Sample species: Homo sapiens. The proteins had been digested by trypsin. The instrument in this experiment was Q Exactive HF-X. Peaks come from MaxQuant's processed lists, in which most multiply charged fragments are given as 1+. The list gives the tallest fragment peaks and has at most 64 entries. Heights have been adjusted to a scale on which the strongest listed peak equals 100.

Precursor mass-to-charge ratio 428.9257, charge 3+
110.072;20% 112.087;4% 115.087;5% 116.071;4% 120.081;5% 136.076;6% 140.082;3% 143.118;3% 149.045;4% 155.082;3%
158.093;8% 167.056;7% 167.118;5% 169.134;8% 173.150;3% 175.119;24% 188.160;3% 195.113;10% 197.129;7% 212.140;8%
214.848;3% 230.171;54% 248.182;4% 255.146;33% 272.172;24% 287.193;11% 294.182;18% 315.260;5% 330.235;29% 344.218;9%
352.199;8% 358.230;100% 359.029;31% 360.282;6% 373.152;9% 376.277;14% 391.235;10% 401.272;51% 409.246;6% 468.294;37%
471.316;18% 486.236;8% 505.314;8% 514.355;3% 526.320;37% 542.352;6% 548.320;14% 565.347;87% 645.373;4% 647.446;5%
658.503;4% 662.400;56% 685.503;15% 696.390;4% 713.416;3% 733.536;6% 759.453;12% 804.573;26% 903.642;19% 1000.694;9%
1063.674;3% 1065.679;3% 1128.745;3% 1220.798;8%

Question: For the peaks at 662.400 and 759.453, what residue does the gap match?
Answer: The spacing of 97.053 matches proline (P), whose residue mass is 97.053.

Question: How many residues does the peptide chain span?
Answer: Number of residues: 11.

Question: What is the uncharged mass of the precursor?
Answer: 1283.755 Da, the result of (m/z minus 1.00728) times 3.

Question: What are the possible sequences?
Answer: [+229.1629]-GAAPPPPPVPR
Estimated probability: 99%

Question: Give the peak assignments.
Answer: 175.119 = y1 | 272.172 = y2 | 468.294 = y4 | 565.347 = y5 | 662.400 = y6 | 759.453 = y7 | 287.193 = b1 | 358.230 = b2 | 526.320 = b4 | 158.093 = y1-NH3 | 255.146 = y2-NH3 | 548.320 = y5-NH3 | 645.373 = y6-NH3 | 330.235 = a2 | 401.272 = a3 | 167.118 = internal-PP-CO | 169.134 = internal-PV-CO | 195.113 = internal-PP | 197.129 = internal-PV | 294.182 = internal-PPV | 391.235 = internal-PPPV | 112.087 = imm(R-NH3) | 230.171 = whole tag

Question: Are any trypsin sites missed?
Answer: None present.

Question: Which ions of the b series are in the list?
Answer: b1, b2 and b4.

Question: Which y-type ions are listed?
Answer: y1, y2, y4, y5, y6 and y7.

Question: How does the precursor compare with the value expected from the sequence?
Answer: The mass error is 0.0 ppm, as the calculated m/z is 428.9257.